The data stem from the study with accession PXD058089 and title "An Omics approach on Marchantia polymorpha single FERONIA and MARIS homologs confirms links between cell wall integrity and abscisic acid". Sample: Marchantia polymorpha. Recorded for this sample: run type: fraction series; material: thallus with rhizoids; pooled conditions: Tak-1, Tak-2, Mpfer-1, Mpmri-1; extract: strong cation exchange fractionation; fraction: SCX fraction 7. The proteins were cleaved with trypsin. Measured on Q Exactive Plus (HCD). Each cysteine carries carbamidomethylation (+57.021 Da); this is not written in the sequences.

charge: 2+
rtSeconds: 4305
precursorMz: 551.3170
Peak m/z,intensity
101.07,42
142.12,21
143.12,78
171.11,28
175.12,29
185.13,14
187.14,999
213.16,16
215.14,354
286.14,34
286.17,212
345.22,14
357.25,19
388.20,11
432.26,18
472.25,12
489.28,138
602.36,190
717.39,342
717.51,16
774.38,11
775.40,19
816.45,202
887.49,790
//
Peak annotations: 175.12 -> y1+, 345.22 -> y3+, 432.26 -> y4+, 489.28 -> y5+, 602.36 -> y6+, 717.39 -> y7+, 816.45 -> y8+, 887.49 -> y9+, 215.14 -> b2+, 286.17 -> b3+, 472.25 -> y5-NH3+, 187.14 -> a2+, 143.12 -> int AV-CO, 171.11 -> int AV, 185.13 -> int IA, 286.14 -> int AVD
Call: TIAVDLGSGLR
Chance of being right: 99%
Modified residues: none; Error: +0.4 ppm; Matched intensity: 96%; Backbone bonds with an ion: 8 of 10; Order not shown by the fragments: T1-I2, G9-L10